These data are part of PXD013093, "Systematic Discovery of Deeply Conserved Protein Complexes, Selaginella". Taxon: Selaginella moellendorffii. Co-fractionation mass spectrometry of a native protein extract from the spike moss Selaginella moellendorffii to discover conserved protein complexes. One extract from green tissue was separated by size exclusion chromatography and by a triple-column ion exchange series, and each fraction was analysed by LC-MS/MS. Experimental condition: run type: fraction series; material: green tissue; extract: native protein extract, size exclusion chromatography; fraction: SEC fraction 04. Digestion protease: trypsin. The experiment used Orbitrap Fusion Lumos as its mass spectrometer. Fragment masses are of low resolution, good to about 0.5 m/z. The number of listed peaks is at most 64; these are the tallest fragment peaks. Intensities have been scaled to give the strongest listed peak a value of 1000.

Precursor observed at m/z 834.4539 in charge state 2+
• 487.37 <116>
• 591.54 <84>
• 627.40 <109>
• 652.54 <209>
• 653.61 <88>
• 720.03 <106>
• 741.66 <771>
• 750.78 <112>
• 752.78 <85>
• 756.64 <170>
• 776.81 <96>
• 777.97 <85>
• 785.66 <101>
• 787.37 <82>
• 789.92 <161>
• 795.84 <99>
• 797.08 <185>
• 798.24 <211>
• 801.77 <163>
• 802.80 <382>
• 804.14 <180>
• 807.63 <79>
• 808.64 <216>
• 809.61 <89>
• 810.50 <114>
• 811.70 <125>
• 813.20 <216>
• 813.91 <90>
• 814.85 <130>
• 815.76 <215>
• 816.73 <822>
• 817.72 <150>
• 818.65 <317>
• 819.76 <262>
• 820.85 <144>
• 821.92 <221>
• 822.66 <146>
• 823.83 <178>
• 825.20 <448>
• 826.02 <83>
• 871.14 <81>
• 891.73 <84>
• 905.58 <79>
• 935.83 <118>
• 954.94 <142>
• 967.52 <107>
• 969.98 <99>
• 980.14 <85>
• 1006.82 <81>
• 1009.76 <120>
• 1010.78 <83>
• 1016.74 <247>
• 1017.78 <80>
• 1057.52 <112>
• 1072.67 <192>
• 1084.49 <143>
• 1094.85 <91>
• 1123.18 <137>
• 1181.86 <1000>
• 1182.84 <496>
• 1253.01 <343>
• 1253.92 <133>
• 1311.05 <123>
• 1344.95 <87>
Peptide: ATSGVAPQLSPLSTPNK
How sure: 0.90
Close rivals: nothing close
Formula: C72H122N20O25
Calculated monoisotopic mass: 1666.8890 Da
Mass error: +2.5 ppm
Matched intensity: 29%
Cleavages seen: 5 of 16
Protein: CCR4-NOT transcription complex subunit 3 (SELMODRAFT_109010, D8S593)
Location: 417-433
Measured neutral mass: 1666.893 Da
Residues the ladder does not order: A1-V5, P7-S10, L12-T14, P15-K17
Identified fragments: 487.37 (b_6); 591.54 (y_11^2+); 756.64 (y_7); 807.63 (b_9-18); 808.64 (b_9-17); 809.61 (b_9-17 isotope); 825.20 (prec-18^2+); 1009.76 (b_11); 1010.78 (b_11 isotope); 1181.86 (y_11); 1182.84 (y_11 isotope); 1253.01 (y_12); 1253.92 (y_12 isotope); 1311.05 (b_14)